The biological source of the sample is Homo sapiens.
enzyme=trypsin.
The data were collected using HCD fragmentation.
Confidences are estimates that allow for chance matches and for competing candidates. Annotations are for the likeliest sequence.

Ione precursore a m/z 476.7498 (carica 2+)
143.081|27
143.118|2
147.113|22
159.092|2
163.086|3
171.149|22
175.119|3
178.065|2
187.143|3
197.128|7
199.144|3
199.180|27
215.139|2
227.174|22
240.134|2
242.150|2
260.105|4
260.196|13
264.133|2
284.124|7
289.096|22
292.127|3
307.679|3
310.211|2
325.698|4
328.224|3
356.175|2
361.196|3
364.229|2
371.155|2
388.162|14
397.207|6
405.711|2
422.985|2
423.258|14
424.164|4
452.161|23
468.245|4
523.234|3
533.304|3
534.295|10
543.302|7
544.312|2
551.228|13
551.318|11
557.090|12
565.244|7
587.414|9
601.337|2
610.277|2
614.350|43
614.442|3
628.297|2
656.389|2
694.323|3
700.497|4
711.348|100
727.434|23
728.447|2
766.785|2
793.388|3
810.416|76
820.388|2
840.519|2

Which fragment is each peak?
147.113: y1 +K, 260.196: y2 +L, 423.258: y3 +Y, 551.318: y4 +Q, 711.348: y5 +C[Carbamidomethyl], 356.175: y5^2, 810.416: y6 +V, 405.711: y6^2, 143.081: b1 +[Carbamyl]-V, 242.150: b2 +V, 533.304: y4-H2O, 534.295: y4-NH3, 694.323: y5-NH3, 793.388: y6-NH3, 260.105: VC[Carbamidomethyl] internal, 264.133: QY-CO internal, 289.096: C[Carbamidomethyl]Q internal, 292.127: QY internal, 388.162: VC[Carbamidomethyl]Q internal, 452.161: C[Carbamidomethyl]QY internal, 551.228: VC[Carbamidomethyl]QY internal, 565.244: C[Carbamidomethyl]QYL internal

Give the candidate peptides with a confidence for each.
[Carbamyl]-VVC[Carbamidomethyl]QYLK - 0.99

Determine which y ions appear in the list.
y1, y2, y3, y4, y5 and y6.

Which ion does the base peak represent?
For m/z 711.348, the assignment is y5: the last 5 residues (CQYLK), charge 1+.

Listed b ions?
b1 and b2.